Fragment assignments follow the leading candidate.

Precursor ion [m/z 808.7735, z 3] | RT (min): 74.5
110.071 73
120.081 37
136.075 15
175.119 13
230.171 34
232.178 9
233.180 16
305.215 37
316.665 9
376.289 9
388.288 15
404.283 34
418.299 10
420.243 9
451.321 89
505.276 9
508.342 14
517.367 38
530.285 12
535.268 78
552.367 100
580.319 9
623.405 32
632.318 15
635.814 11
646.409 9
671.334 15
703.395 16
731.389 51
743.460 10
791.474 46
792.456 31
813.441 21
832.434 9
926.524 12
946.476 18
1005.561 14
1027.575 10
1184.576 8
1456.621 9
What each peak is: y1 451.321, y2 508.342, y4 813.441, y5 926.524, y6 1027.575, b1 404.283, b2 517.367, b4 743.460, b6 1005.561, a1 376.289, imm(H) 110.071, imm(F) 120.081, tag ion 305.215
Candidates:
#1 [TMTpro]-VLPEFDTPGHTLSW[Dioxidation]GK[TMTpro] 90%
PTMs: a TMTpro tag on the N-terminus, dioxidation on W14 and a TMTpro tag on K16
Chemical formula: C99[13C]14H172N22[15N]4O32
Theoretical neutral mass: 2423.2982 Da
Explained intensity: 39%
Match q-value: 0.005
Source protein: Beta-hexosaminidase subunit beta (HEXB, P07686)
Residues: 285-300
Observed mass: 2423.299 Da

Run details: Species of origin: Homo sapiens. Conditions of this sample: material: cells. Proteins were cut into peptides with trypsin. The spectra were recorded with HCD fragmentation.